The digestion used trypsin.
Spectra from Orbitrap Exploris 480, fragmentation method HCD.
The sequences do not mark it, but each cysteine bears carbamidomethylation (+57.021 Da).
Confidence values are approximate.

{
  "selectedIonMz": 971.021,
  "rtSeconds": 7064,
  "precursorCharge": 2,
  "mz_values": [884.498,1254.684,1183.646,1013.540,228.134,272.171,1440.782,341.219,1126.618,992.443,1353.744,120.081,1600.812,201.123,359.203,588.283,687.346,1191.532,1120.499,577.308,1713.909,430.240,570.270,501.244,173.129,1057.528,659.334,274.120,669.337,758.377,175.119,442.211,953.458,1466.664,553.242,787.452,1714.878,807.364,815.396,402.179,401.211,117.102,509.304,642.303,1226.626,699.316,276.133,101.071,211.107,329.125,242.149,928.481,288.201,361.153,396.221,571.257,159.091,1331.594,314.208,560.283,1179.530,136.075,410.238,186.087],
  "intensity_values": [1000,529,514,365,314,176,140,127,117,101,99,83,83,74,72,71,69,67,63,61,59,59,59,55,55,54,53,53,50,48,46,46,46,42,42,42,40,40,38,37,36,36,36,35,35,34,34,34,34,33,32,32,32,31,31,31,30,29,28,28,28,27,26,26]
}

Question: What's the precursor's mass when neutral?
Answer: That works out to 1940.027 Da: (m/z − 1.00728) × 2.

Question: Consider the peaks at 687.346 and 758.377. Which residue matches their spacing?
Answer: The peaks are 71.031 apart, matching alanine (A) with residue mass 71.037.

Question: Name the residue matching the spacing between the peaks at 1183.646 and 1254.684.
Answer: The spacing comes out at 71.038. That corresponds to alanine (A), residue mass 71.037.

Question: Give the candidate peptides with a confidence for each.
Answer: VQLCSVAGLEPPLFASPR (0.99)

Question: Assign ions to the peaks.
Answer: 175.12 y1 +R | 272.17 y2 +P | 359.20 y3 +S | 430.24 y4 +A | 577.31 y5 +F | 787.45 y7 +PL | 884.50 y8 +P | 1013.54 y9 +E | 1126.62 y10 +L | 1183.65 y11 +G | 1254.68 y12 +A | 1353.74 y13 +V | 1440.78 y14 +S | 1600.81 y15 +C | 1713.91 y16 +L | 228.13 b2 +VQ | 341.22 b3 +L | 501.24 b4 +C | 588.28 b5 +S | 687.35 b6 +V | 758.38 b7 +A | 815.40 b8 +G | 928.48 b9 +L | 1057.53 b10 +E | 560.28 y5-NH3 | 211.11 b2-NH3 | 570.27 b5-H2O | 571.26 b5-NH3 | 669.34 b6-H2O | 242.15 int(QL) | 274.12 int(LC) | 361.15 int(LCS) | 402.18 int(QLC) | 101.07 imm Q | 120.08 imm F
Probably mixed in: TVLAETEDTWQGIFQAQGQNYEEPR, charge 3, m/z 970.79; its peaks: 201.12 b2 | 314.21 b3 | 401.21 y3 | 807.36 y6 | 992.44 y8 | 1120.50 y9 | 1191.53 y10 | 1466.66 y12